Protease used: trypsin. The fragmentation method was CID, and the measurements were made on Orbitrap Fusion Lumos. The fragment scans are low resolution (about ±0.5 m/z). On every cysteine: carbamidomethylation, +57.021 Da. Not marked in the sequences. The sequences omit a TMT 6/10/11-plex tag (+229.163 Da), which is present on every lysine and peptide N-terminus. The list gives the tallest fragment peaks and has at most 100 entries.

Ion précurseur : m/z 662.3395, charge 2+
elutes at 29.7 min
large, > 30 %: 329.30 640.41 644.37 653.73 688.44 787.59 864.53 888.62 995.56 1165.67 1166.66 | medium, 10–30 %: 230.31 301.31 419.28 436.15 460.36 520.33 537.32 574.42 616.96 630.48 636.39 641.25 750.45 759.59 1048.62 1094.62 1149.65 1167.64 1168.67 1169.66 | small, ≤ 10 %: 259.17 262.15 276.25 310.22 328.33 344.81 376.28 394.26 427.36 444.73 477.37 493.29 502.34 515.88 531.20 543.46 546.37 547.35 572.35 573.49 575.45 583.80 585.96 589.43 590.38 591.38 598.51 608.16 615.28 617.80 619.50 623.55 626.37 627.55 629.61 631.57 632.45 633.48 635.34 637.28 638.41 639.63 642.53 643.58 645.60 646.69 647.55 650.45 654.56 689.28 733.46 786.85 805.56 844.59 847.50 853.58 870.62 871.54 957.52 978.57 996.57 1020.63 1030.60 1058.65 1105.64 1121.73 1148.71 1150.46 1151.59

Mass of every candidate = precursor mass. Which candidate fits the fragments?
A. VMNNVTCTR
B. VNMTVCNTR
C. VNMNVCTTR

VMNNVTCTR (A).

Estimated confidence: 99%
Peak assignments: y2 276.25, y3 436.15, y4 537.32, y5 636.39, y6 750.45, y7 864.53, y8 995.56, b1 329.30, b2 460.36, b3 574.42, b4 688.44, b5 787.59, b6 888.62, b7 1048.62, b8 1149.65, y3-NH3 419.28, y4-NH3 520.33, y6-NH3 733.46, y7-NH3 847.50, y8-NH3 978.57, b6-H2O 870.62, b7-H2O 1030.60, a1 301.31, a3 546.37, a7 1020.63, parent-H2O^2 653.73, b3+i 575.45, y5+i 637.28, b4+i 689.28, y8+i 996.57, b8+i 1150.46